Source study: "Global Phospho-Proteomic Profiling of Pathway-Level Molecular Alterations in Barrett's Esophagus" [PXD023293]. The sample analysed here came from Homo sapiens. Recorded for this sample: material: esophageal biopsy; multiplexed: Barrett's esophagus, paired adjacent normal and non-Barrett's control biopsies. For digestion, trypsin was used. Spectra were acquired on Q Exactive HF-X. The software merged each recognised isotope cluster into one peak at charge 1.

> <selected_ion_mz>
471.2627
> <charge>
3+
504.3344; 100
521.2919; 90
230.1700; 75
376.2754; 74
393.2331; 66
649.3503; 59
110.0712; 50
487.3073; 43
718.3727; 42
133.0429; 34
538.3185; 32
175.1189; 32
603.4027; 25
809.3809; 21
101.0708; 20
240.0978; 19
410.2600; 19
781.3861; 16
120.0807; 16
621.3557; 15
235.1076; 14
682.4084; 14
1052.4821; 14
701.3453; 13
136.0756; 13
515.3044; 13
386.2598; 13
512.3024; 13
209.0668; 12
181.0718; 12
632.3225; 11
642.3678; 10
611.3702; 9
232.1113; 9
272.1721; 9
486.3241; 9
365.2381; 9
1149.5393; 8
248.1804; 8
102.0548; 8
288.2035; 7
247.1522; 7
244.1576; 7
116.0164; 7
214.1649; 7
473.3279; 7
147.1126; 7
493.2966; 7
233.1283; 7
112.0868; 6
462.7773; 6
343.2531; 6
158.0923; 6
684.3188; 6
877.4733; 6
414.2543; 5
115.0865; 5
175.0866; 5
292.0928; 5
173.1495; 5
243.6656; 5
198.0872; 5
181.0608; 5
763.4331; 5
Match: (+229.16)-YQQC(+57.02)VQK(+229.16)
Estimated probability: 0.99
Not ruled out: none
Formula: C56[13C]8H104N14[15N]2O17S
Calculated mass: 1410.7695 Da
Error: -2.3 ppm
Bond coverage: 6 of 6
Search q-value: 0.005
Neutral mass: 1410.766 Da
Order taken from the database: none
Matched peaks: 101.0708 imm(Q) | 133.0429 imm(C(cam)) | 136.0756 imm(Y) | 230.1700 cleaved tag | 244.1576 y2-NH3++ | 365.2381 a1 | 376.2754 y1 | 393.2331 b1 | 486.3241 y2-H2O | 487.3073 y2-NH3 | 493.2966 a2 | 504.3344 y2 | 521.2919 b2 | 603.4027 y3 | 621.3557 a3 | 632.3225 b3-NH3 | 649.3503 b3 | 763.4331 y4 | 781.3861 a4 | 809.3809 b4